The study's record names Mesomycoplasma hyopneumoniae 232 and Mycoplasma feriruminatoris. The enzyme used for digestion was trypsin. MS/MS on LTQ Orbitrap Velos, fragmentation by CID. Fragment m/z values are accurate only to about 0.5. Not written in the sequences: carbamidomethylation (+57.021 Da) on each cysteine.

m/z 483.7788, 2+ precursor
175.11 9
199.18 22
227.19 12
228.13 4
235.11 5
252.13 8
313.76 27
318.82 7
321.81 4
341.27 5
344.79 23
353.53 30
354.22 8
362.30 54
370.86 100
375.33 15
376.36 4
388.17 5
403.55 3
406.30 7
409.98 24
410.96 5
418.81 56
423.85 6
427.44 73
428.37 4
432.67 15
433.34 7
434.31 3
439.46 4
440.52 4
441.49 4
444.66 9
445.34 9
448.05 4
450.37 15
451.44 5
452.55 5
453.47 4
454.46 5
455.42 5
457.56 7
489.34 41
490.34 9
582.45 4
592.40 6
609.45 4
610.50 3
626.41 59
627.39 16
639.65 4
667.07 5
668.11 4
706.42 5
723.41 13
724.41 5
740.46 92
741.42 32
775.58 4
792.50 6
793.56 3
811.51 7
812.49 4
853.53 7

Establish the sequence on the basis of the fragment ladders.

The neutral mass is 965.543 Da for the 2+ precursor at m/z 483.7788.

The y series is read from the C-terminus and starts from water plus a proton (19.018):
y1 175.11: +156.09 = R
y3 375.33: +200.22 = possibly A + E, or L/I + S, or T + V
y4 489.34: +114.01 = N
y5 626.41: +137.07 = H
y6 740.46: +114.05 = N
y7 853.53: +113.07 = L/I
From: last y ion; to: whole peptide (MH+); difference: 113.02 = L/I

b series read N-terminus first; origin at a proton (1.007):
b2 227.19: +226.18 = possibly E + P, or L/I + L/I
b3 341.27: +114.08 = N
b5 592.40: +251.13 = possibly H + N
b7 792.50: +200.10 = possibly A + E, or L/I + S, or T + V
MH+ less water exceeds the last b ion by 156.04, corresponding to R

So far the sequence reads LLNHN(200.10 Da)R, with masses in place of the unread parts. Mass does not tell L from I, so L stands for either.

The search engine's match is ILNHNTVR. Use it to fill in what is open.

- TV: calculated 200.116, observed 200.10
The whole peptide comes to 965.541 Da, against 965.543 measured.

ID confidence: firm
Annotated peaks: y6^2+ = 370.86 | y6 = 740.46 | y7^2+ = 427.44 | y5 = 626.41 | y4 = 489.34 | y6 iso1 = 741.42 | y5^2+ = 313.76 | a2 = 199.18 | y5 iso1 = 627.39 | y3 = 375.33 | a4 = 450.37 | y6-NH3 = 723.41 | b2 = 227.19 | y1 = 175.11 | y4 iso1 = 490.34 | y7 = 853.53 | b7 = 792.50 | b5 = 592.40 | b3 = 341.27 | y6-NH3 iso1 = 724.41 | y3 iso1 = 376.36 | y5-NH3 = 609.45 | b7 iso1 = 793.56